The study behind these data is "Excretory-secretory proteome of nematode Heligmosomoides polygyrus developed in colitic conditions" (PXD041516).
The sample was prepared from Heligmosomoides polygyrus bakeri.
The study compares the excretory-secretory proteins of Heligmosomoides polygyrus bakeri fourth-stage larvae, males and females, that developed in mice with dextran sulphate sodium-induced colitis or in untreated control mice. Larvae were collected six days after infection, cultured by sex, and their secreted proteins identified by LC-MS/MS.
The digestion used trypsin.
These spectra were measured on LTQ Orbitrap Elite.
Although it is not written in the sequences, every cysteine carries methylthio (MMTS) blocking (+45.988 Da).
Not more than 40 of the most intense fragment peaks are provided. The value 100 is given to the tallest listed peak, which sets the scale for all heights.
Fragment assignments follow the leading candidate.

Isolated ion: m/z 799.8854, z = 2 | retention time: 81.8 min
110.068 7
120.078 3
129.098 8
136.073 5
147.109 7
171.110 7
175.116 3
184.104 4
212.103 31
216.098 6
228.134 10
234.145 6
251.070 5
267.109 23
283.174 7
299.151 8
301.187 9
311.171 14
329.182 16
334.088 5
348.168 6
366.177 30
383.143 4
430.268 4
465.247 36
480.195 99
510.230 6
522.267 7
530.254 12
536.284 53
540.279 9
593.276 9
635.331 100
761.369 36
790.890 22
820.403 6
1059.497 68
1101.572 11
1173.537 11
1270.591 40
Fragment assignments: {"212.103": "internal PN", "216.098": "internal GGT", "228.134": "b3", "234.145": "y2", "301.187": "a4", "311.171": "b4-H2O", "329.182": "b4", "334.088": "internal PCS", "383.143": "y3", "480.195": "y4", "510.230": "internal PNPSN", "522.267": "b6-H2O", "530.254": "y10(2+)", "540.279": "b6", "593.276": "y5", "761.369": "y7", "790.890": "precursor-H2O(2+)", "820.403": "b9-H2O", "1059.497": "y10", "1101.572": "b12-H2O", "1173.537": "y11", "1270.591": "y12"}
Top hit: IGGTPNPSNPALPCSK - 99%
Modified residues: only the fixed ones; Theoretical neutral mass: 1597.7592 Da; Error: -1.9 ppm; Share of listed intensity explained: 58%; Source protein: DUF4773 domain-containing protein (HPBE_LOCUS9190, A0A3P8C6C6); Protein's organism: Heligmosomoides polygyrus; Neutral mass: 1597.756 Da; Order taken from the database: I1-G3, P7-N9, P10-A11, S15-K16